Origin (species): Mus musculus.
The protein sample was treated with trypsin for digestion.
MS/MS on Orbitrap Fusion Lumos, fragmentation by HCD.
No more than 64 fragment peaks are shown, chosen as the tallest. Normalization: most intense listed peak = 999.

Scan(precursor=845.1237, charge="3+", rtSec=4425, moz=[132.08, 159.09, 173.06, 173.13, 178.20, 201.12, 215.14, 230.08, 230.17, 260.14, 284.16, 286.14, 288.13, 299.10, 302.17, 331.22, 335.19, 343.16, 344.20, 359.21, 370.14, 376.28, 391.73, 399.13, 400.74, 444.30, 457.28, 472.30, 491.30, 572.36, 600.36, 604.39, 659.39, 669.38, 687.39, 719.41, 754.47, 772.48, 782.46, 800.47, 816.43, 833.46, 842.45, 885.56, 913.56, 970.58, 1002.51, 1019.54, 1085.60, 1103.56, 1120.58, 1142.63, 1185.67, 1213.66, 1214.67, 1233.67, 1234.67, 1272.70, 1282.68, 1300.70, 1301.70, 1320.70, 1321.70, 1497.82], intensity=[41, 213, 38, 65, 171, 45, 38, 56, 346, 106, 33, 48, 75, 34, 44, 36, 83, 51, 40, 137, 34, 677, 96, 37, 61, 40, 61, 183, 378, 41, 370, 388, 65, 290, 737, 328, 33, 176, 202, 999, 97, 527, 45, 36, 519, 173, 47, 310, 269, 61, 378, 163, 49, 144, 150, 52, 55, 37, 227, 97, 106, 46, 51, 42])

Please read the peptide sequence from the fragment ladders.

The neutral mass of the precursor (m/z 845.1237, 3+) is 2532.349 Da.

Reading from the C-terminal end, the y series starts at water plus a proton (19.018):
y1 376.28: +357.26 = K(+229.16)
y2 491.30: +115.02 = D
y3 604.39: +113.09 = L/I
y4 719.41: +115.02 = D
y5 833.46: +114.05 = N
y6 1019.54: +186.08 = W
y7 1120.58: +101.04 = T
y8 1233.67: +113.09 = L/I
y9 1320.70: +87.03 = S
Subtract the last y ion from the whole peptide (MH+): 1212.66 = residues left unassigned

b series, read from the N-terminus, starting from a proton (1.007):
b1 359.21: +358.20 = E with the terminal +229.16
b2 472.30: +113.09 = L/I
b3 600.36: +128.06 = Q
b4 687.39: +87.03 = S
b5 800.47: +113.08 = L/I
b6 913.56: +113.09 = L/I
b7 970.58: +57.02 = G
b8 1085.60: +115.02 = D
b9 1142.63: +57.03 = G
b10 1213.66: +71.03 = A
b11 1300.70: +87.04 = S

Assigned peptide [TMT6plex]-EIQSLLGDGASITWNDLDK[TMT6plex], theoretical mass 2532.348 Da. Caveat: nothing in these steps tells L from I.

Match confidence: confident, 99%
Interpreted peaks:
- y1, 376.28
- y2, 491.30
- y3, 604.39
- y4, 719.41
- y5, 833.46
- y6, 1019.54
- y7, 1120.58
- y8, 1233.67
- y9, 1320.70
- b1, 359.21
- b2, 472.30
- b3, 600.36
- b4, 687.39
- b5, 800.47
- b6, 913.56
- b7, 970.58
- b8, 1085.60
- b9, 1142.63
- b10, 1213.66
- b11, 1300.70
- y5-NH3, 816.43
- y6-NH3, 1002.51
- y7-NH3, 1103.56
- b4-H2O, 669.38
- b5-H2O, 782.46
- b11-H2O, 1282.68
- a1, 331.22
- a2, 444.30
- a3, 572.36
- a4, 659.39
- a5, 772.48
- a6, 885.56
- a10, 1185.67
- a11, 1272.70
- GD internal, 173.06
- SL-CO internal, 173.13
- SL internal, 201.12
- IT internal, 215.14
- ND internal, 230.08
- TW-CO internal, 260.14
- SIT-H2O internal, 284.16
- LGD internal, 286.14
- TW internal, 288.13
- SIT internal, 302.17
- NDL internal, 343.16
- W immonium, 159.09
- cleaved tag, 230.17
- b10 iso1, 1214.67
- y8 iso1, 1234.67
- b11 iso1, 1301.70
- y9 iso1, 1321.70